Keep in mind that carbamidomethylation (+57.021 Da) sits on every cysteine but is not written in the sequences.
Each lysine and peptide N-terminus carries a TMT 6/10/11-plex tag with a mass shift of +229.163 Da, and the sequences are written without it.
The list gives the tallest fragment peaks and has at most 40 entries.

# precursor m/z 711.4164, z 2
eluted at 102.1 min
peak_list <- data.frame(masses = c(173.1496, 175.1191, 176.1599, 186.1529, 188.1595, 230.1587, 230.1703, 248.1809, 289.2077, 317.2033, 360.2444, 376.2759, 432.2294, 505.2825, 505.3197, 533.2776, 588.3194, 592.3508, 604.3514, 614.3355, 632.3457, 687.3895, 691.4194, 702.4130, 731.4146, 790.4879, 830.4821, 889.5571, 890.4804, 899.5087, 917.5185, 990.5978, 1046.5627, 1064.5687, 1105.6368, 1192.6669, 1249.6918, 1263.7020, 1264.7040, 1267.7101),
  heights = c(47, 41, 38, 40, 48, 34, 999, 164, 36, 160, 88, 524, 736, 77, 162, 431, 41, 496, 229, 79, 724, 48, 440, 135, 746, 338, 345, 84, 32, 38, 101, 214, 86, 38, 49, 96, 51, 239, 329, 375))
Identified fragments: y1+ +K = 376.2759, y2+ +E = 505.3197, y3+ +S = 592.3508, y4+ +V = 691.4194, y5+ +V = 790.4879, y6+ +V = 889.5571, y7+ +T = 990.5978, y8+ +D = 1105.6368, b1+ +S = 317.2033, b2+ +D = 432.2294, b3+ +T = 533.2776, b4+ +V = 632.3457, b5+ +V = 731.4146, b6+ +V = 830.4821, b7+ +S = 917.5185, b8+ +E = 1046.5627, b4-H2O+ = 614.3355, b7-H2O+ = 899.5087, a1+ = 289.2077, a3+ = 505.2825, a4+ = 604.3514, p-H2O++ = 702.4130, tag ion = 230.1703
Plausible peptides:
1. SDTVVVSEK [0.99]
Modifications: only the fixed ones
Calculated monoisotopic mass: 1420.8179 Da
Precursor mass error: +0.2 ppm
Share of listed intensity explained: 81%
From protein: E3 UFM1-protein ligase 1 (UFL1, O94874)
Location: 359-367
Measured neutral mass: 1420.818 Da
Peptide ends: one end was not made by the enzyme
Residues the ladder does not order: none

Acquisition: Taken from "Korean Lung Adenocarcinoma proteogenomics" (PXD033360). Taxon: Homo sapiens. Experimental condition: material: lung tissue; clinical group: never-smoker lung adenocarcinoma without EGFR or ALK alteration; extract: tryptic peptides, high-pH reversed-phase fraction, global proteome; fraction: 5. Protease: trypsin. Peptides were fragmented with HCD and the spectra were recorded on Q Exactive.